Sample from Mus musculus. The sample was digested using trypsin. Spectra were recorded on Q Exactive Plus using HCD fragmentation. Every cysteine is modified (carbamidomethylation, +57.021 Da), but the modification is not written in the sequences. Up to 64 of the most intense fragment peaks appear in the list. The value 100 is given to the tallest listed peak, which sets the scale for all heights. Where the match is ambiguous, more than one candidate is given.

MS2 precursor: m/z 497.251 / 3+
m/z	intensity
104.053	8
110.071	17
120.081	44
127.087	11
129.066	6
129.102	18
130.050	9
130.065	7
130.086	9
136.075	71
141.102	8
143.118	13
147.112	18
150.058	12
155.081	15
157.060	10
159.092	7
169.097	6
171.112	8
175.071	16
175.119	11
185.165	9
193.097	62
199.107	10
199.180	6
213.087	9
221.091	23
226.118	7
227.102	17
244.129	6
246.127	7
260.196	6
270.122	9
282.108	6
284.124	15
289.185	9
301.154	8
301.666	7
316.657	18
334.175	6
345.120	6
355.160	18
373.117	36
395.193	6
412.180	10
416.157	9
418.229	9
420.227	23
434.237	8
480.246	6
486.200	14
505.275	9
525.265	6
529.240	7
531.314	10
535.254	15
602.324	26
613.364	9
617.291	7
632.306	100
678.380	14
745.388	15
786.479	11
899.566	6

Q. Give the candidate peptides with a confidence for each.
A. GYLGPEQLPDCLK
Probability correct: 0.99

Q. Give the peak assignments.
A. 129.102 y1-H2O; 130.086 y1-NH3; 136.075 imm(Y); 147.112 y1; 193.097 a2; 221.091 b2; 260.196 y2; 284.124 GPE internal; 316.657 y5++; 334.175 b3; 355.160 PEQ internal; 373.117 PDC internal; 412.180 GPEQ internal; 420.227 y3; 486.200 LPDC internal; 535.254 y4; 617.291 b6; 632.306 y5; 745.388 y6

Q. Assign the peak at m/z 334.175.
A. The ion observed at m/z 334.175 is b3. It represents the first 3 residues (GYL), charge 1+.